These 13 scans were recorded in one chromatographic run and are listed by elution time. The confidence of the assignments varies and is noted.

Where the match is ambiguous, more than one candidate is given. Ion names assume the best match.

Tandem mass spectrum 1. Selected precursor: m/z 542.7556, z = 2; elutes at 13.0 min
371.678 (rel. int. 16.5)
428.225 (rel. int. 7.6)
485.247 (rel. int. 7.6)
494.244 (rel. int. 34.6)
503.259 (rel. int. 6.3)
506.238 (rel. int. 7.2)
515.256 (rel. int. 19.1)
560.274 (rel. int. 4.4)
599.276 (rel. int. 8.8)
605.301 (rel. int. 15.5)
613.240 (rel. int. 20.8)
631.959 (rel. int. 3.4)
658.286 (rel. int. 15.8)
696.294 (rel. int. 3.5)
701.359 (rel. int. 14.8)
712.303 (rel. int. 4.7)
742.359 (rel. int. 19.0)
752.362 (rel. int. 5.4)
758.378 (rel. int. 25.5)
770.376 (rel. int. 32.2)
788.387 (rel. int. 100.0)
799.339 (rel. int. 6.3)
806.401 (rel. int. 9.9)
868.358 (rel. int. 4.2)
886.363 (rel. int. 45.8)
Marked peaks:
788.39: y8-H3PO4
886.36: y8
613.24: y5
515.26: y5-H3PO4
701.36: y7-H3PO4
428.23: y4-H3PO4
799.34: y7
712.30: y6
868.36: y8-H2O
Peptide: VVSSVSSS(ph)PR
Estimated confidence: 0.80
Not ruled out: VVSSVSS(ph)SPR - 0.15
These differ only in where the modification sits.
Taxon: Homo sapiens

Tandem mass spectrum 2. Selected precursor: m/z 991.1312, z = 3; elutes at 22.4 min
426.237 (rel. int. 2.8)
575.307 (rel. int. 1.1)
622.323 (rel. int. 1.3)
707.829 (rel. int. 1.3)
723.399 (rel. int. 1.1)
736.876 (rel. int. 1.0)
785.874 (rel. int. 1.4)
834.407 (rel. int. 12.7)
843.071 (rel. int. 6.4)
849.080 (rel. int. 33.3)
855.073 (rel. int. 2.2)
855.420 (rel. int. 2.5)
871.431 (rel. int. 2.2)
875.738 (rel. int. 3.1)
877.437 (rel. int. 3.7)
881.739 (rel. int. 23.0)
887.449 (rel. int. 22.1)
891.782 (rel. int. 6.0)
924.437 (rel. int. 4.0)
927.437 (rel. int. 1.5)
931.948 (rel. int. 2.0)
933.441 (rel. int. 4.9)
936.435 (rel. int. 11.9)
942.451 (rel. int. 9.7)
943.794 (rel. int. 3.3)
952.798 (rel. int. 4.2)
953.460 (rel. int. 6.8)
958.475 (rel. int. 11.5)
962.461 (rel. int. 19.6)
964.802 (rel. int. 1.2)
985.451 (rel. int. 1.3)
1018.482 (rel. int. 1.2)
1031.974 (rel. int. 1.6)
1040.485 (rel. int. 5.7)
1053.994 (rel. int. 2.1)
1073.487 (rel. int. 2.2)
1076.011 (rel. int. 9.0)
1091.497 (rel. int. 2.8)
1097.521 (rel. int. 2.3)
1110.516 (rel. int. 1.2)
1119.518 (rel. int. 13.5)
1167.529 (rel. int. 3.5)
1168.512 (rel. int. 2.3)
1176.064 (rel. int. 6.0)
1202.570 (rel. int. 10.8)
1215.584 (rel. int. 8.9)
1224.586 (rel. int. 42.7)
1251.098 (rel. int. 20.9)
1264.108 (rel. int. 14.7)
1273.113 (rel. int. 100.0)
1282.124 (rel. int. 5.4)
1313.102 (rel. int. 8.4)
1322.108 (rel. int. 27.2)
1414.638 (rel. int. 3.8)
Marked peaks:
1273.11: y25-H3PO4²⁺
1224.59: y24-H3PO4²⁺
1322.11: y25²⁺
881.74: y25³⁺
962.46: y18²⁺
1119.52: y22-H3PO4²⁺
958.48: prec-H3PO4³⁺
1076.01: y21-H3PO4²⁺
1313.10: y25-H2O²⁺
953.46: y18-H2O²⁺
1176.06: y23-H3PO4²⁺
1040.49: y20-H3PO4²⁺
924.44: y26³⁺
1414.64: y14
426.24: b4
1091.50: y11
1168.51: y22²⁺
1073.49: y11-H2O
1053.99: b19²⁺
931.95: b17-H2O²⁺
785.87: y15²⁺
985.45: prec-NH3³⁺
707.83: y14²⁺
723.40: b7
Peptide: AEKPPLSASS(ph)PQQRPPEPETGESAGTSR
Estimated confidence: 0.65
Not ruled out: AEKPPLSAS(ph)SPQQRPPEPETGESAGTSR - 0.20
These differ only in where the modification sits.
Taxon: Homo sapiens

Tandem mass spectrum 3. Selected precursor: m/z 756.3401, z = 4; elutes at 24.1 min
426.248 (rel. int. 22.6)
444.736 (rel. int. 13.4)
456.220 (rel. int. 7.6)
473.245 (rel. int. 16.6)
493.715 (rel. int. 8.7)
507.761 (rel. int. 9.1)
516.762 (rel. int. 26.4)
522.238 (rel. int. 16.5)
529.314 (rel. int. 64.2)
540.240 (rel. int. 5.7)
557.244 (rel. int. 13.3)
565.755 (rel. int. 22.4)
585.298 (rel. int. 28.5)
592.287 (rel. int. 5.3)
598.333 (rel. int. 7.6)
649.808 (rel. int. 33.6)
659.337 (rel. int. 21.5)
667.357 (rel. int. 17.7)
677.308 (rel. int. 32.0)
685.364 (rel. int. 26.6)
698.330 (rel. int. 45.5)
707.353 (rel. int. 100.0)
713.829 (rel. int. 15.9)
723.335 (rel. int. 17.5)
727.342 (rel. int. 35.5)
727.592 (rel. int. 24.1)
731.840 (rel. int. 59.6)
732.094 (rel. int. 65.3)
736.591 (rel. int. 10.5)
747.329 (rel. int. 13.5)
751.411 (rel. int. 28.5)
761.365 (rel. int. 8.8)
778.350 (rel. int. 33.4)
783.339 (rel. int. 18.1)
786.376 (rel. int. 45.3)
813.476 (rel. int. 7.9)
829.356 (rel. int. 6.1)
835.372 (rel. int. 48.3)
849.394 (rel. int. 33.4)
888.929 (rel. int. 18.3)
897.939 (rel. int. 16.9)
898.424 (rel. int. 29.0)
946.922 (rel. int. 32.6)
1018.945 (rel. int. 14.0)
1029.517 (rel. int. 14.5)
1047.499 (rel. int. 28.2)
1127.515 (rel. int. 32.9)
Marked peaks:
732.09: prec-H3PO4⁴⁺ iso1
529.31: y5
731.84: prec-H3PO4⁴⁺
835.37: b15²⁺
786.38: b15-H3PO4²⁺
649.81: b12²⁺
778.35: b14²⁺
849.39: b7
1127.52: y10
946.92: y17²⁺
677.31: y12²⁺
751.41: b7-H3PO4
685.36: y7-H3PO4
516.76: b10-H3PO4²⁺
426.25: b4-H3PO4
565.76: b10²⁺
783.34: y7
897.94: y17-H3PO4²⁺
473.25: b9-H3PO4²⁺
522.24: b9²⁺
713.83: b13²⁺
1029.52: y10-H3PO4
1018.95: y19²⁺
747.33: b20³⁺
444.74: b8-H3PO4²⁺
557.24: b15³⁺
598.33: y6-H3PO4
456.22: y8²⁺
540.24: internal PAQEN
Peptide: RSS(ph)LPLDHGSPAQENPESEKSS(ph)PAVSR
Estimated confidence: 0.55
Not ruled out: RS(ph)SLPLDHGSPAQENPESEKSS(ph)PAVSR - 0.35; RSS(ph)LPLDHGSPAQENPESEKS(ph)SPAVSR - 0.05
These differ only in where the modification sits.
Taxon: Homo sapiens

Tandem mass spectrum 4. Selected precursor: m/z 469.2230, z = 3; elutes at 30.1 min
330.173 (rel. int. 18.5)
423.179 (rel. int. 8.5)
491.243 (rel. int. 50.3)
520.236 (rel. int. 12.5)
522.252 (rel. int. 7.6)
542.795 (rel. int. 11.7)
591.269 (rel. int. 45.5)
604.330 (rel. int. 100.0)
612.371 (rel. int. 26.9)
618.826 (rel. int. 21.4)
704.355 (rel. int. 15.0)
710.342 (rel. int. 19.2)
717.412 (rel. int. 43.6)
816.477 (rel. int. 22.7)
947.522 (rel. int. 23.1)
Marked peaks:
604.33: y5
491.24: y4
591.27: b6-H3PO4
717.41: y6
947.52: y8
816.48: y7
704.36: b7-H3PO4
542.80: y9²⁺
423.18: internal PGHM
522.25: internal PGHMV
Peptide: S(ph)PGHMVILDQTK
Estimated confidence: 0.99
Not ruled out: none
Modifications: phosphorylation on S1
Error: -0.1 ppm
Matched intensity: 77%
Taxon: Homo sapiens

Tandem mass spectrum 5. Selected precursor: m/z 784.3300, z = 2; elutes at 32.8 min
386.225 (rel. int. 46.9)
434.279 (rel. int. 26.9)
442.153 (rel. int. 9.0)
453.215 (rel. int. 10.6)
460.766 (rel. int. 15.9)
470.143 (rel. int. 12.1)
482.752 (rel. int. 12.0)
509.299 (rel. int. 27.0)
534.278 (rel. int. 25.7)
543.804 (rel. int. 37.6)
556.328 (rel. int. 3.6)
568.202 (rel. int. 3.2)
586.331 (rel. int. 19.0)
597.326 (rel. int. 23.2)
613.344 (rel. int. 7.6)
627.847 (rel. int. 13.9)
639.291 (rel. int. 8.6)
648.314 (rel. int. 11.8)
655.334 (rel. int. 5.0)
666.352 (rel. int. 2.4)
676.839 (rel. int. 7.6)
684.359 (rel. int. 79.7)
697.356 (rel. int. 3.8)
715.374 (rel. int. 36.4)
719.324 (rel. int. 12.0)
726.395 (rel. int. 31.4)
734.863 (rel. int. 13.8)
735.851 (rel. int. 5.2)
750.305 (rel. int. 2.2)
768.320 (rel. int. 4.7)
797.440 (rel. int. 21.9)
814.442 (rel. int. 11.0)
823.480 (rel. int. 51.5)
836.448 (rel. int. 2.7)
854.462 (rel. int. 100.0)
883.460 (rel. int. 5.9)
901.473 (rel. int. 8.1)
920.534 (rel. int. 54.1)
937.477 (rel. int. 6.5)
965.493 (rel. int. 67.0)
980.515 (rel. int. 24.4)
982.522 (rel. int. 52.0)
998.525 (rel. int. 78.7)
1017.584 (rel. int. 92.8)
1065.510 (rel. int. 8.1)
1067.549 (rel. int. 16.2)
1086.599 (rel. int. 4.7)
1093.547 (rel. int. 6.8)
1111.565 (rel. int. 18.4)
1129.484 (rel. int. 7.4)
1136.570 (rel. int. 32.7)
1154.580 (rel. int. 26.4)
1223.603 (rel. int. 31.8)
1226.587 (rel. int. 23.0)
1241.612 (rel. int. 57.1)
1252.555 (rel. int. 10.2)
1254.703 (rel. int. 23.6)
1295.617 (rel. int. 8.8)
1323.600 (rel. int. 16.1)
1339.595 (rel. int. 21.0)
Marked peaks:
854.46: y8
684.36: y6
965.49: y9-NH3
982.52: y9
597.33: y5
1226.59: y11
797.44: y7
1111.57: y10
648.31: y12-H3PO4²⁺
1295.62: y12-H3PO4
1093.55: y10-H2O
836.45: y8-H2O
666.35: y6-H2O
Peptide: SSS(ph)DEQGLSYSSLK
Estimated confidence: 0.60
Not ruled out: S(ph)SSDEQGLSYSSLK - 0.25; SS(ph)SDEQGLSYSSLK - 0.15
These differ only in where the modification sits.
Taxon: Homo sapiens

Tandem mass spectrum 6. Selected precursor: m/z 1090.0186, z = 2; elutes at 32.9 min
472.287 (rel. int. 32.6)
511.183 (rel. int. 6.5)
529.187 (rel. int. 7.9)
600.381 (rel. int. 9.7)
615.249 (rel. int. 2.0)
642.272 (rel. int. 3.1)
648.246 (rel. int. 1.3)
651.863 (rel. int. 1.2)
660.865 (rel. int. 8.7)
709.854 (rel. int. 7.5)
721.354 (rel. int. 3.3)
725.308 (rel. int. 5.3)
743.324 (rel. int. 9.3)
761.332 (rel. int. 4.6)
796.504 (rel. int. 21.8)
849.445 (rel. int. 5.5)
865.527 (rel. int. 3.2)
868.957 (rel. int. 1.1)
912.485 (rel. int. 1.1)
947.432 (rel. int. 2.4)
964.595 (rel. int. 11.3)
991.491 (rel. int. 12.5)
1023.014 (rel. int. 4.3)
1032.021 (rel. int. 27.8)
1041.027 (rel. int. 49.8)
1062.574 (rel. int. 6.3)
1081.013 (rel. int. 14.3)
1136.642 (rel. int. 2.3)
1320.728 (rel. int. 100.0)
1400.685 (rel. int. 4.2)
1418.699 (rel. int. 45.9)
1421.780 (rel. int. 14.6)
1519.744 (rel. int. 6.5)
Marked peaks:
1320.73: y13-H3PO4
1041.03: prec-H3PO4²⁺
1418.70: y13
472.29: y4
796.50: y7
1421.78: y14-H3PO4
1081.01: prec-H2O²⁺
964.60: y9-H3PO4
600.38: y5
743.32: b7-H2O
660.87: y13-H3PO4²⁺
529.19: b5-H2O
709.85: y13²⁺
1519.74: y14
1062.57: y9
761.33: b7
1400.69: y13-H2O
865.53: y8-H3PO4
642.27: b6-H2O
1136.64: y11-H3PO4
912.49: y18-H3PO4²⁺
868.96: y17-H3PO4²⁺
Peptide: EQSSDLTPSGDVS(ph)PVKPLSR
Estimated confidence: 0.99
Not ruled out: none
Modifications: phosphorylation on S13
Error: +1.0 ppm
Matched intensity: 84%
Taxon: Homo sapiens

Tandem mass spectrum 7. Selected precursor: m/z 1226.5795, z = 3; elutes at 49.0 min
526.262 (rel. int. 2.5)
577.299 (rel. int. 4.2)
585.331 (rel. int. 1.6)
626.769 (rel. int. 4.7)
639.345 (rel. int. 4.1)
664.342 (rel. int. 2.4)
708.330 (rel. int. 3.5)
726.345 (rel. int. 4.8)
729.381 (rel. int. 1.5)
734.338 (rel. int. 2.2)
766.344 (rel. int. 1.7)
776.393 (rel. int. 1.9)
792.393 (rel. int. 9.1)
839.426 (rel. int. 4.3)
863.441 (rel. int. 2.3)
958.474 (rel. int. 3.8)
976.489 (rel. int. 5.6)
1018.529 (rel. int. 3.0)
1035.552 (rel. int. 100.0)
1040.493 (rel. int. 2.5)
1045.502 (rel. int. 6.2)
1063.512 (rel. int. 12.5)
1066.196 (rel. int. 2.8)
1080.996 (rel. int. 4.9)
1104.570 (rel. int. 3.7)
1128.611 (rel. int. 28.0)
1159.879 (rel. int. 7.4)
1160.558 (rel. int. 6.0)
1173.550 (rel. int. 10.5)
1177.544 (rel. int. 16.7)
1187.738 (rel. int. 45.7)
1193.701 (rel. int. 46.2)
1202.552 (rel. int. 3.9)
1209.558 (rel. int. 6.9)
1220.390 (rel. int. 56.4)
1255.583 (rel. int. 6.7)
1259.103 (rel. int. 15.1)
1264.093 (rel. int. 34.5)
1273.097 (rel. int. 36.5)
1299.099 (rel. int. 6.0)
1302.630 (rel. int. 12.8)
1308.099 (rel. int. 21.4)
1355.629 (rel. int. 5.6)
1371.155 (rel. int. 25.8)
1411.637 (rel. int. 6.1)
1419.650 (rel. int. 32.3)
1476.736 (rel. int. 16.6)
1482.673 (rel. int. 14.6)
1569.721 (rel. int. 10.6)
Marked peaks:
1035.55: y9
1273.10: b23-H3PO4²⁺
1419.65: b13
1371.16: y24-H3PO4²⁺
1308.10: y22²⁺
1259.10: y22-H3PO4²⁺
1302.63: y23-H3PO4²⁺
1063.51: b10
1159.88: y30³⁺
1045.50: b10-H2O
1411.64: y24-NH3²⁺
1299.10: y22-H2O²⁺
1160.56: b11
976.49: b9
726.35: b7
839.43: b8
577.30: b6-H2O
639.35: internal PSPLMI
1202.55: y10
958.47: b9-H2O
1104.57: y10-H3PO4
708.33: b7-H2O
1018.53: y9-NH3
526.26: internal PSPLM
734.34: y12²⁺
585.33: y5
Peptide: EAPSPLMIHSPQMSQFQSLTHQS(ph)PPQQNVQPK
Estimated confidence: 0.90
Not ruled out: none
Modifications: phosphorylation on S23
Error: -0.0 ppm
Matched intensity: 50%
Taxon: Homo sapiens

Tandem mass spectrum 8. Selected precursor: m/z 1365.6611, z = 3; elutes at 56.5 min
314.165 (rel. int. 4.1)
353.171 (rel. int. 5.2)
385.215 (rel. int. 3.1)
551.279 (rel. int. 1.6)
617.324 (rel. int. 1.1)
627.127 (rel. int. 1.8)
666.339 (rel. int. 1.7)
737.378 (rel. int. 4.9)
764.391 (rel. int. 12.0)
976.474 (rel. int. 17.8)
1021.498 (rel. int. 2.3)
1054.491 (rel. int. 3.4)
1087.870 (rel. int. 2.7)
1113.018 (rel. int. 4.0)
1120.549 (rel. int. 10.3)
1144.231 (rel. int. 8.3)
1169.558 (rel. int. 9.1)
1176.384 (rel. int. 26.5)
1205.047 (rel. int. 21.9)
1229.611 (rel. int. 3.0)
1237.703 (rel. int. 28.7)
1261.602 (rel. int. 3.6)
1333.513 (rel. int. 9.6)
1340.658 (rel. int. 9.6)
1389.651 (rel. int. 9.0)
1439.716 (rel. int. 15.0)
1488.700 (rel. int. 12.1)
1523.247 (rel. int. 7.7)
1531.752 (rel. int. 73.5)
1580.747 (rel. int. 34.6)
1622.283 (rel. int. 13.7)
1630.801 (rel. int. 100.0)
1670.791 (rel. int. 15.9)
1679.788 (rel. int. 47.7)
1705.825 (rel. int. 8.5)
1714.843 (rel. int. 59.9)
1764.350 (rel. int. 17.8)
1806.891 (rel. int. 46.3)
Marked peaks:
1630.80: y31-H3PO4²⁺
1531.75: y29-H3PO4²⁺
1714.84: y33-H3PO4²⁺
1679.79: y31²⁺
1806.89: y35-H3PO4²⁺
1580.75: y29²⁺
976.47: y8
1670.79: y31-H2O²⁺
1439.72: y27-H3PO4²⁺
1622.28: y30-H2O²⁺
1488.70: y27²⁺
764.39: y6
1120.55: y21-H3PO4²⁺
1340.66: y25-H3PO4²⁺
1169.56: y21²⁺
1389.65: y25²⁺
737.38: b8
314.17: b3
1113.02: y20²⁺
385.22: b4
666.34: b7
551.28: b6-H2O
617.32: y5
Peptide: LAEAPSPAPTPSPTPVEDLGPQTSTSPGRLS(ph)PDFAEELR
Estimated confidence: 0.45
Not ruled out: LAEAPSPAPTPSPTPVEDLGPQTSTS(ph)PGRLSPDFAEELR - 0.25; LAEAPSPAPTPSPTPVEDLGPQTS(ph)TSPGRLSPDFAEELR - 0.05
These differ only in where the modification sits.

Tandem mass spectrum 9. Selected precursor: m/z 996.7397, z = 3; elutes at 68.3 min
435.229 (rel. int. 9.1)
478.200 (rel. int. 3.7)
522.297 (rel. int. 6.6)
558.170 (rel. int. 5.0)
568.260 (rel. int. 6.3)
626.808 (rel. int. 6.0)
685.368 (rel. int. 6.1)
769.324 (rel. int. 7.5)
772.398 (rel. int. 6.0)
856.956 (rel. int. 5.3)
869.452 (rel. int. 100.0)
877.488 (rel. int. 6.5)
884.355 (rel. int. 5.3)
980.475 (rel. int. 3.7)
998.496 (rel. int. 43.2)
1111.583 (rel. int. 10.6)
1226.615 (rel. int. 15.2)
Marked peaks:
869.45: y7
998.50: y8
1226.62: y10
1111.58: y9
435.23: y7²⁺
769.32: b8-H3PO4
522.30: y4
568.26: b6-H3PO4
685.37: y5
772.40: y6
980.48: y8-H2O
Peptide: AGS(ph)PLC(cam)NSNLQDS(ph)EEDIEPSYSLFR
Estimated confidence: 0.55
Not ruled out: AGS(ph)PLC(cam)NS(ph)NLQDSEEDIEPSYSLFR - 0.25; AGSPLC(cam)NS(ph)NLQDS(ph)EEDIEPSYSLFR - 0.10
These differ only in where the modification sits.
Taxon: Homo sapiens

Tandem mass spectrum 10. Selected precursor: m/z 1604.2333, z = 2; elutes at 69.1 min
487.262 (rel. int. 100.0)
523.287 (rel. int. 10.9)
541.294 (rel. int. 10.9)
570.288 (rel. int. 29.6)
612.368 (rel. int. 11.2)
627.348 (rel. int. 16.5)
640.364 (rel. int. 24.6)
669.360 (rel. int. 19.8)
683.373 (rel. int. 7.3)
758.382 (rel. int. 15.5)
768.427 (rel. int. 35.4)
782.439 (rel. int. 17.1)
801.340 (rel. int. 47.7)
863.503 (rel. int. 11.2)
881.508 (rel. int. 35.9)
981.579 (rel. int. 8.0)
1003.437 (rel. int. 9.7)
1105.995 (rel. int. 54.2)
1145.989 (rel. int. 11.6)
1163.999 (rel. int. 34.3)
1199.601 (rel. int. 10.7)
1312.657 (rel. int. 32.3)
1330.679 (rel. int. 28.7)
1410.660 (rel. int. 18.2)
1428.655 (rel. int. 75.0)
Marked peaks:
487.26: y5
1428.66: y14
881.51: b9
768.43: b8
1164.00: y22²⁺
570.29: y6-H3PO4
1330.68: y14-H3PO4
640.36: b7
1410.66: y14-H2O
758.38: y8-H3PO4
863.50: b9-H2O
612.37: a7
523.29: b6-H2O
541.29: b6
1003.44: y9
Peptide: VVLGDGVQLPPGDYSTT(ph)PGGTLFSTT(ph)PGGTR
Estimated confidence: 0.20
Not ruled out: VVLGDGVQLPPGDYS(ph)TTPGGTLFSTT(ph)PGGTR - 0.20; VVLGDGVQLPPGDYSTT(ph)PGGTLFS(ph)TTPGGTR - 0.10; VVLGDGVQLPPGDYS(ph)TTPGGTLFS(ph)TTPGGTR - 0.10
These differ only in where the modification sits.

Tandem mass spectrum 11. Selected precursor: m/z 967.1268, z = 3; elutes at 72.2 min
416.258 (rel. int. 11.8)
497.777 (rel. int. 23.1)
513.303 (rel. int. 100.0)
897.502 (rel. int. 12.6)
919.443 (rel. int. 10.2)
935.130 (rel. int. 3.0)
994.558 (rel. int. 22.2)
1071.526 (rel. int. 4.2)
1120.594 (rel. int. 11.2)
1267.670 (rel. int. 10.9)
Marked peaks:
513.30: y5
497.78: y10²⁺
994.56: y10
897.50: y9
1120.59: y12-H3PO4
1267.67: y13-H3PO4
919.44: b8
Peptide: VSLLFEDDVDSGGSLFGS(ph)PPTSVPPATK
Estimated confidence: 0.85
Not ruled out: none
Modifications: phosphorylation on S18
Error: +0.3 ppm
Matched intensity: 91%

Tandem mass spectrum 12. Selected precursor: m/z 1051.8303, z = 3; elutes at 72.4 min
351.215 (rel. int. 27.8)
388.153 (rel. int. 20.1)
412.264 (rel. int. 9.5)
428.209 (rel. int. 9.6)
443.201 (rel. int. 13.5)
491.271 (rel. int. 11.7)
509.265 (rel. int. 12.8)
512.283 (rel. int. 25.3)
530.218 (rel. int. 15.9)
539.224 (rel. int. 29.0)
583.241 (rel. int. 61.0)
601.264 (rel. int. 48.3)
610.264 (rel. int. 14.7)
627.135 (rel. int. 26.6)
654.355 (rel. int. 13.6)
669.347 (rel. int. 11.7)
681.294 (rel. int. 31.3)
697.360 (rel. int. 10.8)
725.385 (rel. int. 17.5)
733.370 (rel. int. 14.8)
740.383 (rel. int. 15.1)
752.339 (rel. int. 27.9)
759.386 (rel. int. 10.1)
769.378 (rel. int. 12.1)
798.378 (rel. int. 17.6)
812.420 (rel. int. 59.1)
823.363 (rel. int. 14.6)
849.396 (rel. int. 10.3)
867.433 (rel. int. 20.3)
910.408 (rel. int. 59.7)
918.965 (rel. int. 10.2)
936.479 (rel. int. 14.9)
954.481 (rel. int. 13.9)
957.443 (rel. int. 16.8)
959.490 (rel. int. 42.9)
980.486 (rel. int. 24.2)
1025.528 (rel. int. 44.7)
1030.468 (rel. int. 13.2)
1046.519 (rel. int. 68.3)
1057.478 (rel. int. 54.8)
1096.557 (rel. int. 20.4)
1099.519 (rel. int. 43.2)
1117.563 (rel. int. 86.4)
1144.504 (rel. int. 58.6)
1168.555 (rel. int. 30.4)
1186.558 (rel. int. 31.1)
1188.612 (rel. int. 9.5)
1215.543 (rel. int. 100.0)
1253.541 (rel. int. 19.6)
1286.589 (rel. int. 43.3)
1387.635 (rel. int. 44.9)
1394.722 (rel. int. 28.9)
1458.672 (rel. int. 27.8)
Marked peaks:
1215.54: y12
1117.56: y12-H3PO4
1046.52: y11-H3PO4
910.41: y9
812.42: y9-H3PO4
1144.50: y11
1057.48: y10
1387.64: y14
1286.59: y13
1099.52: y24²⁺
959.49: y10-H3PO4
681.29: y6
539.22: y4
752.34: y7
1458.67: y15
512.28: y5-H3PO4
798.38: b8
725.39: y8-H3PO4
610.26: y5
823.36: y8
654.36: y7-H3PO4
1188.61: y13-H3PO4
Peptide: C(cam)APLSAPTSAAASPLSAAAATAASFSAAAAS(ph)PQK
Estimated confidence: 0.90
Not ruled out: none
Modifications: carbamidomethylation on C1 and phosphorylation on S31
Error: -5.0 ppm
Matched intensity: 59%
Taxon: Homo sapiens

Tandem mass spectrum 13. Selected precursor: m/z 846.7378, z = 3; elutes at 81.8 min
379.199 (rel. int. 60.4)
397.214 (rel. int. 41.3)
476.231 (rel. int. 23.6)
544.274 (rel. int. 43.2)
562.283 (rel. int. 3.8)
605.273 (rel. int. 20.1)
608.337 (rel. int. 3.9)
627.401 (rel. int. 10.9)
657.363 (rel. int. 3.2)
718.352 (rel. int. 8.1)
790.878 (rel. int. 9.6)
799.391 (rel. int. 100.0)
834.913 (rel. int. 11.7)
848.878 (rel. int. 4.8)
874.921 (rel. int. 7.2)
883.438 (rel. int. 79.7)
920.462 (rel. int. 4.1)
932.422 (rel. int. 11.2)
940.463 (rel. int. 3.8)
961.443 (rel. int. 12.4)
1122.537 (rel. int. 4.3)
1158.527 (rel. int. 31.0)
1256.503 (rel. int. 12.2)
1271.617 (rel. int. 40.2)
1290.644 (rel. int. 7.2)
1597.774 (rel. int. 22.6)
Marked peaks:
799.39: y14-H3PO4²⁺
883.44: y16-H3PO4²⁺
544.27: b5-H2O
1271.62: y11-H3PO4
1158.53: y10-H3PO4
476.23: y4
1597.77: y14-H3PO4
605.27: y5
961.44: y8
1256.50: y10
834.91: y15-H3PO4²⁺
932.42: y16²⁺
718.35: y6
608.34: internal PAPTQL
562.28: b5
657.36: b6-H2O
Peptide: (ac)-ALTSFLPAPTQLS(ph)QDQLEAEEK
Estimated confidence: 0.90
Not ruled out: none
Modifications: acetylation on the N-terminus and phosphorylation on S13
Error: -0.9 ppm
Matched intensity: 74%
Taxon: Homo sapiens

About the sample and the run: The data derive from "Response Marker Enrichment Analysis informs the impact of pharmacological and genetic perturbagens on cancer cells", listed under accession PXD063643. Origin (species): Homo sapiens. The sample: strain: P31/FUJ; material: acute myeloid leukaemia cell line cells; health: acute myeloid leukaemia; treatment: cytarabine; dose: 2 µM; time: 2 h; extract: phosphopeptide enrichment (TiO2). Cleavage enzyme: trypsin. Data were collected on Q Exactive.